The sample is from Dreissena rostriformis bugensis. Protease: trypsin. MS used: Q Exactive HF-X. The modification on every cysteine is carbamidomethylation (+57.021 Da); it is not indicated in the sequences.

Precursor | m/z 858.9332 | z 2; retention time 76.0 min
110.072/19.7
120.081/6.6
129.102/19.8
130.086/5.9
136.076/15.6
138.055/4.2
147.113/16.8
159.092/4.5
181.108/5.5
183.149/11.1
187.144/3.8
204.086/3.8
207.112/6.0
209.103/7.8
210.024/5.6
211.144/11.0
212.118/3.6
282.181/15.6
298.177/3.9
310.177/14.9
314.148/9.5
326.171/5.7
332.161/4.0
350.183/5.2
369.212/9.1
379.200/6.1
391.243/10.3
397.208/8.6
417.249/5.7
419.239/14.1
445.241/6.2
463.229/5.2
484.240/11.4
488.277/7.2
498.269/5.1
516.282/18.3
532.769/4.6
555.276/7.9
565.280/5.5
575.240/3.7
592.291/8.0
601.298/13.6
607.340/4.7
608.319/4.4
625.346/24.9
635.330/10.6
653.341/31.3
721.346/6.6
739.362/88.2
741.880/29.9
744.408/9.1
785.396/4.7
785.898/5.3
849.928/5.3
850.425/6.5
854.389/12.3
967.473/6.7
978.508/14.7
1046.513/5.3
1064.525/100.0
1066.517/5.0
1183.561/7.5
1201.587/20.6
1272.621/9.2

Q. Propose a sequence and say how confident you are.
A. FSPLAHPIDPSASSYK
Match confidence: very high
Lower-ranked matches: nothing close

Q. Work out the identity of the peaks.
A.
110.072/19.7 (imm H)
120.081/6.6 (imm F)
129.102/19.8 (y1-H2O)
130.086/5.9 (y1-NH3)
136.076/15.6 (imm Y)
138.055/4.2 (?)
147.113/16.8 (y1)
159.092/4.5 (?)
181.108/5.5 (internal-AH-CO)
183.149/11.1 (internal-PL-CO)
187.144/3.8 (?)
204.086/3.8 (?)
207.112/6.0 (a2)
209.103/7.8 (internal-AH)
210.024/5.6 (?)
211.144/11.0 (internal-PL)
212.118/3.6 (?)
282.181/15.6 (internal-PLA)
298.177/3.9 (internal-SPL)
310.177/14.9 (y2)
314.148/9.5 (b3-H2O)
326.171/5.7 (internal-PID)
332.161/4.0 (b3)
350.183/5.2 (?)
369.212/9.1 (internal-SPLA)
379.200/6.1 (y3-H2O)
391.243/10.3 (?)
397.208/8.6 (y3)
417.249/5.7 (a4)
419.239/14.1 (internal-PLAH)
445.241/6.2 (b4)
463.229/5.2 (internal-HPID)
484.240/11.4 (y4)
488.277/7.2 (?)
498.269/5.1 (b5-H2O)
516.282/18.3 (b5)
532.769/4.6 (y10(2+))
555.276/7.9 (y5)
565.280/5.5 (?)
575.240/3.7 (?)
592.291/8.0 (y11-H2O(2+))
601.298/13.6 (y11(2+))
607.340/4.7 (?)
608.319/4.4 (b12-H2O(2+))
625.346/24.9 (a6)
635.330/10.6 (b6-H2O)
653.341/31.3 (b6)
721.346/6.6 (y7-H2O)
739.362/88.2 (y7)
741.880/29.9 (y14(2+))
744.408/9.1 (?)
785.396/4.7 (y15(2+))
785.898/5.3 (y15(2+) M+1)
849.928/5.3 (precursor-H2O(2+))
850.425/6.5 (precursor-NH3(2+))
854.389/12.3 (y8)
967.473/6.7 (y9)
978.508/14.7 (b9)
1046.513/5.3 (y10-H2O)
1064.525/100.0 (y10)
1066.517/5.0 (?)
1183.561/7.5 (y11-H2O)
1201.587/20.6 (y11)
1272.621/9.2 (y12)

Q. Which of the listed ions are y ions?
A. y1, y2, y3, y4, y5, y7, y8, y9, y10, y11, y12, y14 and y15.

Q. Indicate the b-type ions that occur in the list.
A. b3, b4, b5, b6 and b9.